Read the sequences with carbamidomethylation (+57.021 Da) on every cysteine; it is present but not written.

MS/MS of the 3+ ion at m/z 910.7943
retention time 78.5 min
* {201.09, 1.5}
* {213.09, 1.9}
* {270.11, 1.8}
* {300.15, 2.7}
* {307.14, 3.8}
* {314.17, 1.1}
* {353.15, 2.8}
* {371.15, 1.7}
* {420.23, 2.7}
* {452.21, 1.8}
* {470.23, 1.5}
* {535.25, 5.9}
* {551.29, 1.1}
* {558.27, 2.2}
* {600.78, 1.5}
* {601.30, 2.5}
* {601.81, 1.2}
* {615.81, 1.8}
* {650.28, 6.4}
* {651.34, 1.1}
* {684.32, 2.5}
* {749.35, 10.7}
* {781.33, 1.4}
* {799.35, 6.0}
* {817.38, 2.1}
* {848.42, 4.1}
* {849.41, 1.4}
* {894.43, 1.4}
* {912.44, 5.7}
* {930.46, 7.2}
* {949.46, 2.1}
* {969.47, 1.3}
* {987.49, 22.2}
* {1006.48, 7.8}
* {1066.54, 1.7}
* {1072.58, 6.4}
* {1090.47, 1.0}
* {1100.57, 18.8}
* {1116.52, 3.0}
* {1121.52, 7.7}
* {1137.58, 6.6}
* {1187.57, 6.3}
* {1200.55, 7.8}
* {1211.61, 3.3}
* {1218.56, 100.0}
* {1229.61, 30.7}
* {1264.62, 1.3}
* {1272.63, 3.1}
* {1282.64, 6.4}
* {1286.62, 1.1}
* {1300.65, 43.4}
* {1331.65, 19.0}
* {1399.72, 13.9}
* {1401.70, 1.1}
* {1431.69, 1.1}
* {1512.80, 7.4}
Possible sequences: {"YGSLHGTTLGIEAVLPDGTVVDDLCK": 0.99}
Calculated mass: 2729.3582 Da
Mass error: +1.1 ppm
Intensity explained: 86%
Bond coverage: 18 of 25
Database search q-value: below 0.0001
Protein: D-lactate dehydrogenase (cytochrome) (SMACR_02202, A0A8S8ZRL6)
Residues: 239-264
Protein's organism: Sordaria macrospora
Observed mass: 2729.361 Da
Stretches of unproven order: Y1-H5, G6-T8, C25-K26
Matched peaks: 1218.56 (y11); 1300.65 (b13); 1229.61 (b12); 987.49 (b10); 1331.65 (y12); 1100.57 (b11); 1399.72 (b14); 749.35 (y6); 1200.55 (y11-H2O); 1006.48 (y9); 1121.52 (y10); 1512.80 (b15); 930.46 (b9); 650.28 (y5); 1072.58 (a11); 1282.64 (b13-H2O); 535.25 (y4); 848.42 (y7); 307.14 (y2); 1211.61 (b12-H2O); 420.23 (y3); 300.15 (int. GIE); 558.27 (b5); 817.38 (b8); 949.46 (y8); 213.09 (int. PD); 270.11 (int. PDG); 600.78 (y11-H2O(2+)); 201.09 (int. EA); 470.23 (int. PDGTV); 969.47 (b10-H2O); 314.17 (int. IEA)

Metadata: Species of origin: Sordaria macrospora. Sample conditions: strain: R19027 (wild type); genotype: wild type; genome: PRJNA391581; material: mycelium; time: 7 days; medium: BMM liquid medium; method: trypsin digestion, pH 8. Proteolysis: trypsin.